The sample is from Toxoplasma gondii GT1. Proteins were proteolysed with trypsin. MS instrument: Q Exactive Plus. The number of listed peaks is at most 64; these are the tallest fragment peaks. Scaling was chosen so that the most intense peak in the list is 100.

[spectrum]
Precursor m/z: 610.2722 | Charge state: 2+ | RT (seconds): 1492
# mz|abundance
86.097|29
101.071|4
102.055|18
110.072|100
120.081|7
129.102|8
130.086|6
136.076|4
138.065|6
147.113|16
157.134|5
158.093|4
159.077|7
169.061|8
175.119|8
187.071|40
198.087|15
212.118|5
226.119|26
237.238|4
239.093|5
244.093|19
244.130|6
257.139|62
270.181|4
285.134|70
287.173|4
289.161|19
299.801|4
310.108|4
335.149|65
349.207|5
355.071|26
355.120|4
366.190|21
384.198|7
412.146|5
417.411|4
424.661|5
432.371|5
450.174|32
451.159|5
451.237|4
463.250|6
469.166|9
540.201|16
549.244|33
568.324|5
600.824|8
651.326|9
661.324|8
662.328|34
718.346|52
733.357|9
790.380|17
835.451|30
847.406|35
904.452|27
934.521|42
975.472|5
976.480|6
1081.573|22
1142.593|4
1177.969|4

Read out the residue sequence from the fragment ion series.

The 2+ precursor ion, m/z 610.2722, has neutral mass 1218.530 Da.

Stepping through the y ions from the C-terminus, beginning from water plus a proton (19.018):
y1 175.119: +156.101 = R
y2 335.149: +160.030 = C(+57.02)
y3 450.174: +115.025 = D
y4 549.244: +99.070 = V
y5 662.328: +113.084 = L/I
y6 733.357: +71.029 = A
y7 790.380: +57.023 = G
y8 847.406: +57.026 = G
Taking the last y ion from MH+ leaves 372.13 = a gap (residues unknown)

b ions in order from the N-terminus, measured from a proton (1.007):
b(n) 187.071: +186.064 = a gap consistent with W, or A + D, or E + G
b(n) 244.093: +57.022 = G

Given the precursor mass, the b ion at 244.093 and the y ion at 847.406 break bonds that are 129.05 apart: E

Combined: {186.064}GEGGALVDC[Carbamidomethyl]R. These steps give only the mass of each gap. I and L are not distinguished.

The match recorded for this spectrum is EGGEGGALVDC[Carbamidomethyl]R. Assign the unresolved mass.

186.064: EG, 186.064 by calculation
The peptide's calculated mass is 1218.530 Da.

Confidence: near certain, 99%
Peaks accounted for: [(335.149, "y2"), (187.071, "b2"), (847.406, "y8"), (662.328, "y5"), (549.244, "y4"), (450.174, "y3"), (86.097, "imm L/I"), (244.093, "b3"), (102.055, "a1"), (790.380, "y7"), (540.201, "b7-H2O"), (733.357, "y6"), (469.166, "b6-H2O"), (169.061, "b2-H2O"), (175.119, "y1"), (159.077, "a2"), (412.146, "b5-H2O"), (355.120, "b4-H2O"), (158.093, "y1-NH3")]